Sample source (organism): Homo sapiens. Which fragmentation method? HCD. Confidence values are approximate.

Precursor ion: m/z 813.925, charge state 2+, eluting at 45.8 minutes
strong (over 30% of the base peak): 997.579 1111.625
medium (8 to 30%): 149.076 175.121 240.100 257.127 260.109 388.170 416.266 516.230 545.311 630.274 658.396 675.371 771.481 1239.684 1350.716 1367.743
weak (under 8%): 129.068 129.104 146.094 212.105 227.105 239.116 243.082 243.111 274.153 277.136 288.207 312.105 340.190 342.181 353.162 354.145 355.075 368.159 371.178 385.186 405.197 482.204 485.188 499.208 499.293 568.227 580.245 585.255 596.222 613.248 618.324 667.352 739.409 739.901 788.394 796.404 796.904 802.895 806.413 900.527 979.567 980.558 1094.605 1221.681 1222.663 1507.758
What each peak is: 175.121 y1 +R; 288.207 y2 +L; 416.266 y3 +Q; 545.311 y4 +E; 658.396 y5 +I; 771.481 y6 +L; 900.527 y7 +E; 997.579 y8 +P; 499.293 y8(2+); 1111.625 y9 +N; 1239.684 y10 +Q; 1367.743 y11 +Q; 260.109 b2 +MQ; 388.170 b3 +Q; 516.230 b4 +Q; 630.274 b5 +N; 979.567 y8-H2O; 980.558 y8-NH3; 1094.605 y9-NH3; 1221.681 y10-H2O; 1222.663 y10-NH3; 1350.716 y11-NH3; 675.371 y11-H2O(2+); 243.082 b2-NH3; 499.208 b4-NH3; 613.248 b5-NH3; 212.105 int(NP); 227.105 int(PE); 243.111 int(QN); 257.127 int(QQ); 340.190 int(PEL); 385.186 int(QQQ)
Match: MQQQNPELIEQLR, very high
Mods: none
Calculated mass: 1625.8195 Da
From protein: Small glutamine-rich tetratricopeptide repeat-containing protein alpha (SGTA, O43765)
Species: Homo sapiens
Observed mass: 1625.835 Da